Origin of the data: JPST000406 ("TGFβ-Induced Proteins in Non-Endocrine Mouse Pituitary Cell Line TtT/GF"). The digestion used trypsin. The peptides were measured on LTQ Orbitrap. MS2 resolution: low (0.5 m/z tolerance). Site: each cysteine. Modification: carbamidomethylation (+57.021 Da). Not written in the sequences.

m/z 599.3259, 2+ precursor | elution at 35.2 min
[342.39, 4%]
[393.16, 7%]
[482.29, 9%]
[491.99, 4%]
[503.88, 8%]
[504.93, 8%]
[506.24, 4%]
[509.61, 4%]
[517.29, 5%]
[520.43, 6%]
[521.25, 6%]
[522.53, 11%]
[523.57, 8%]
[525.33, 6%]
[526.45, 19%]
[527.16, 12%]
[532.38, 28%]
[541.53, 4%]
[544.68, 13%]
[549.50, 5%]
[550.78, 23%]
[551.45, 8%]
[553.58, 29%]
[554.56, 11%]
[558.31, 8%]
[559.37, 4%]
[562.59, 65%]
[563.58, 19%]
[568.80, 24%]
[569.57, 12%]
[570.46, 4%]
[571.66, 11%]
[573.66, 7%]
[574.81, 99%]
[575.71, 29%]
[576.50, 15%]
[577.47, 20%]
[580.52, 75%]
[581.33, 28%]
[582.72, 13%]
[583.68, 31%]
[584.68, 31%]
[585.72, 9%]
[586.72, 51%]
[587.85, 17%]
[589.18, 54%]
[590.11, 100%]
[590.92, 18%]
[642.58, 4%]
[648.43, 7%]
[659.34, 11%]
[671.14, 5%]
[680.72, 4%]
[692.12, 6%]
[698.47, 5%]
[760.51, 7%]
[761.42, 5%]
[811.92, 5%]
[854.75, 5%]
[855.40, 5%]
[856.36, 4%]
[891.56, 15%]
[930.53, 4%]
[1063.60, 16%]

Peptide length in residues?
It contains 10 residues.

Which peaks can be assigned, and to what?
y3 393.16
y4 522.53
y5 659.34
y6 760.51
y7 891.56
y8^2+ 503.88
y9 1063.60
y9^2+ 532.38
b5-H2O 521.25
precursor-H2O^2+ 590.11

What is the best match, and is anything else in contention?
K[Label:13C(6)]GDMTHELVR[Label:13C(6)], 99%

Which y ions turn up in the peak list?
y3, y4, y5, y6, y7, y8 and y9.